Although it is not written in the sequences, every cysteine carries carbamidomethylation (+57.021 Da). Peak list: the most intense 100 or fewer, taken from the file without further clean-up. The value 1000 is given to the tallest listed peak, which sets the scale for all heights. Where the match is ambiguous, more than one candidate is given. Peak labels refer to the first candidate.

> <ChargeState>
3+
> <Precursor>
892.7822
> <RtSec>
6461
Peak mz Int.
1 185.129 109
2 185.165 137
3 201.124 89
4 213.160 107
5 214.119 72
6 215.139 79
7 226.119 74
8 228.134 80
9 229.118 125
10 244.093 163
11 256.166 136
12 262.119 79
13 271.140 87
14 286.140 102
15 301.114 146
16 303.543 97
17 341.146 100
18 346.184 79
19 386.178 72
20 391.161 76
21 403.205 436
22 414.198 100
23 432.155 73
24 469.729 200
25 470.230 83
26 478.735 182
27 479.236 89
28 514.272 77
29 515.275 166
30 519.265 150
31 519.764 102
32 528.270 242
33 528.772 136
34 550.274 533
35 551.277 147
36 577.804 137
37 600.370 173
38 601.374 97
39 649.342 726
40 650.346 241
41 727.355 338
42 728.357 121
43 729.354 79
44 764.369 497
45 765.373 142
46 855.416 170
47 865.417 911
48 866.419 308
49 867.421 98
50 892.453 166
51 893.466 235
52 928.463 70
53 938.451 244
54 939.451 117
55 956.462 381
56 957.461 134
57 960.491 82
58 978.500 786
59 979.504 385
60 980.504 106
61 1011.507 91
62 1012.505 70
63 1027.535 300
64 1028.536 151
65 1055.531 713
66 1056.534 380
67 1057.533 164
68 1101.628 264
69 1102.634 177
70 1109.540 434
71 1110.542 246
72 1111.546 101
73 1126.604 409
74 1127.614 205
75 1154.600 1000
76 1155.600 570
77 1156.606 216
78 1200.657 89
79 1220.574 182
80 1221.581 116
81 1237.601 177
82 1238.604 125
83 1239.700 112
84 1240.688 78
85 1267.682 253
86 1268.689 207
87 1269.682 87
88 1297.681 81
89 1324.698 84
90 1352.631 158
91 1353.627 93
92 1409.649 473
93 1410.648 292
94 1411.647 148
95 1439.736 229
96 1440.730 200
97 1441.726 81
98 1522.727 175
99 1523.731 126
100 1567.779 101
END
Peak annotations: 346.184 (y3+ +GNR) | 403.205 (y4+ +G) | 550.274 (y5+ +F) | 649.342 (y6+ +V) | 764.369 (y7+ +D) | 865.417 (y8+ +T) | 978.500 (y9+ +L) | 1109.540 (y10+ +M) | 1237.601 (y11+ +Q) | 1352.631 (y12+ +D) | 1409.649 (y13+ +G) | 1522.727 (y14+ +I) | 515.275 (b4+) | 727.355 (b6+ +PD) | 855.416 (b7+ +Q) | 956.462 (b8+ +T) | 478.735 (b8++) | 1055.531 (b9+ +V) | 528.270 (b9++) | 1154.600 (b10+ +V) | 577.804 (b10++) | 1267.682 (b11+ +I) | 1324.698 (b12+ +G) | 1439.736 (b13+ +D) | 1567.779 (b14+ +Q) | 386.178 (y4-NH3+) | 960.491 (y9-H2O+) | 1220.574 (y11-NH3+) | 938.451 (b8-H2O+) | 469.729 (b8-H2O++) | 519.265 (b9-H2O++) | 928.463 (a8+) | 1027.535 (a9+) | 1126.604 (a10+) | 185.165 (internal VI-CO) | 201.124 (internal TV) | 213.160 (internal VI) | 215.139 (internal LT) | 228.134 (internal NI) | 244.093 (internal DQ) | 262.119 (internal FGG) | 286.140 (internal IGD) | 301.114 (internal GDQ) | 341.146 (internal PDQ) | 414.198 (internal IGDQ) | 432.155 (internal GDQM) | 470.230 (b8-H2O++ isotope) | 479.236 (b8++ isotope) | 519.764 (b9-H2O++ isotope) | 528.772 (b9++ isotope) | 551.277 (y5+ isotope) | 650.346 (y6+ isotope) | 728.357 (b6+ isotope) | 729.354 (b6+ 2nd isotope) | 765.373 (y7+ isotope) | 866.419 (y8+ isotope) | 867.421 (y8+ 2nd isotope) | 939.451 (b8-H2O+ isotope) | 957.461 (b8+ isotope) | 979.504 (y9+ isotope) | 980.504 (y9+ 2nd isotope) | 1028.536 (a9+ isotope) | 1056.534 (b9+ isotope) | 1057.533 (b9+ 2nd isotope) | 1110.542 (y10+ isotope) | 1111.546 (y10+ 2nd isotope) | 1127.614 (a10+ isotope) | 1155.600 (b10+ isotope) | 1156.606 (b10+ 2nd isotope) | 1221.581 (y11-NH3+ isotope) | 1238.604 (y11+ isotope) | 1268.689 (b11+ isotope) | 1269.682 (b11+ 2nd isotope) | 1353.627 (y12+ isotope) | 1410.648 (y13+ isotope) | 1411.647 (y13+ 2nd isotope) | 1440.730 (b13+ isotope) | 1441.726 (b13+ 2nd isotope) | 1523.731 (y14+ isotope)
Leading candidate: MNIRPDQTVVIGDQMLTDVFGGNR
Confidence: high, 99%
Runners-up: n/a
Chemical formula: C113H186N34O37S2
Calculated mass: 2675.3160 Da
Order taken from the database: M1-R4, P5-D6, G22-R24

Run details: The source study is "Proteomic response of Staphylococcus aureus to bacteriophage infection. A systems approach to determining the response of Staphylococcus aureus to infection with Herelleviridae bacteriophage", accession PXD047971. The sample analysed here came from Staphylococcus aureus. Conditions of this sample: strain: SA191REV (sequence type 239); material: cells; medium: LB. Digestion of the proteins employed trypsin. Acquisition instrument: Q Exactive HF.